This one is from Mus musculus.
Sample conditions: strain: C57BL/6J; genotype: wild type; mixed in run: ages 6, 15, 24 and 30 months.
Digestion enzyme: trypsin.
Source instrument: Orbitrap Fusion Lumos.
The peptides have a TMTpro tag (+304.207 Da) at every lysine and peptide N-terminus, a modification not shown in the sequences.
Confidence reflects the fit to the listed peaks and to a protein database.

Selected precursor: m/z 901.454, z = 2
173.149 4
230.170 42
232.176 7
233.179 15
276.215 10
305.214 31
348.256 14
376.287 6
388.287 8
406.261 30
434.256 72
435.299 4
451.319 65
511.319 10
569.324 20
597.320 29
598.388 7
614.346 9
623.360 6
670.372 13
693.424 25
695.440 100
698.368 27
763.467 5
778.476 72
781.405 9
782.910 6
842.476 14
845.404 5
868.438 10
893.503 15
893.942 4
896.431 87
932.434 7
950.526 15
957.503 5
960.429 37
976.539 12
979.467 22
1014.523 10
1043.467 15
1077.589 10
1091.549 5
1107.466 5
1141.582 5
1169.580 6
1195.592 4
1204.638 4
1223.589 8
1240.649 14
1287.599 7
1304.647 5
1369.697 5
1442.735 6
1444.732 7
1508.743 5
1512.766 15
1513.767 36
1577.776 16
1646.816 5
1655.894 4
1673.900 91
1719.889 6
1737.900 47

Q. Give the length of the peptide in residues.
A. It has 9 residues.

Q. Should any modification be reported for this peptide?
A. Yes, the peptide is modified: oxidation on M4 and oxidation on M6.

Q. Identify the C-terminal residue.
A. That is lysine (K).

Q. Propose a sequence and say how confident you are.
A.
1) EYTM[+15.9949]DM[+15.9949]PFK | 99%

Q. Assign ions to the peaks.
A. 695.440: y3; 896.431: b5-CH4SO; 778.476: y4-CH4SO; 434.256: b1; 451.319: y1; 960.429: b5; 305.214: cleaved tag; 406.261: a1; 597.320: b2; 698.368: b3; 569.324: a2; 1043.467: b6-CH4SO; 893.503: y5-CH4SO; 842.476: y4; 670.372: a3; 781.405: b4-CH4SO; 932.434: a5; 598.388: y2; 1107.466: b6; 957.503: y5; 1141.582: y7-CH4SO; 845.404: b4; 1304.647: y8-CH4SO

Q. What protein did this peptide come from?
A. Leukocyte elastase inhibitor (Serpinb9, O08797), residues 178 to 186.

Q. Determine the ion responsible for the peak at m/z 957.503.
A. The peak at m/z 957.503 is the ion y5, which here means the last 5 residues (DMPFK), charge 1+.

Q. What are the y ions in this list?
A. y1, y2, y3, y4 and y5.